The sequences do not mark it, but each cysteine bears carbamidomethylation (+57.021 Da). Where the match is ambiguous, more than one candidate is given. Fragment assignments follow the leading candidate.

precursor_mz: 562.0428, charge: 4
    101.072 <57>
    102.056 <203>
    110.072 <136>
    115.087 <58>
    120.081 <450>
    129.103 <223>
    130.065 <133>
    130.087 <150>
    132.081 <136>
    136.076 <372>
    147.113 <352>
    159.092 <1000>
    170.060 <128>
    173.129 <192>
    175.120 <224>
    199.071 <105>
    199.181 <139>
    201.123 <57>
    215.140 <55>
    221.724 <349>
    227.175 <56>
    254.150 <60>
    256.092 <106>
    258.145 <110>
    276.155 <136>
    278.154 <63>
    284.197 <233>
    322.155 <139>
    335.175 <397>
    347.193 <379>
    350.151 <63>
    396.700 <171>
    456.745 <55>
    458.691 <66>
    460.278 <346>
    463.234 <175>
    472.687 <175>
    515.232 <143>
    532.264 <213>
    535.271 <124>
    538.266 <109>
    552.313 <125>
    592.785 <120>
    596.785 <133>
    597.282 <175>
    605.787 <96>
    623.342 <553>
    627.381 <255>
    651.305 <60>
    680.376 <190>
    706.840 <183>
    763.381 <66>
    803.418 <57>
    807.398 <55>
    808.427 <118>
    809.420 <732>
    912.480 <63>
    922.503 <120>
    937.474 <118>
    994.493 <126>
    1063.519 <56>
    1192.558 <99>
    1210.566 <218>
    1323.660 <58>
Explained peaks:
* 147.113 = y1
* 276.155 = y2
* 347.193 = y3
* 460.278 = y4
* 623.342 = y5
* 809.420 = y6
* 922.503 = y7
* 201.123 = b2
* 552.313 = b5
* 680.376 = b6
* 808.427 = b7
* 937.474 = b8
* 994.493 = b9
* 1210.566 = b11
* 605.787 = b11²⁺
* 1323.660 = b12
* 129.103 = y1-H2O
* 130.087 = y1-NH3
* 258.145 = y2-H2O
* 396.700 = y6-NH3²⁺
* 1063.519 = b10-H2O
* 532.264 = b10-H2O²⁺
* 1192.558 = b11-H2O
* 596.785 = b11-H2O²⁺
* 597.282 = b11-NH3²⁺
* 173.129 = a2
* 199.181 = LL-CO internal
* 227.175 = LL internal
* 322.155 = WY-CO internal
* 350.151 = WY internal
* 463.234 = LWY internal
* 101.072 = immonium Q
* 102.056 = immonium E
* 110.072 = immonium H
* 136.076 = immonium Y
* 159.092 = immonium W
Interpretation: LSTHLQQEGSELLWYLAEK - 99%
Elemental formula: C102H157N25O32; Calculated monoisotopic mass: 2244.1426 Da; Mass error: -0.2 ppm; Explained intensity: 65%; Protein match: FAST kinase domain-containing protein 5, mitochondrial (FASTKD5, Q7L8L6); Residues: 533-551

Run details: Material from Homo sapiens was analysed. Digest: trypsin. Method used for fragmentation: HCD.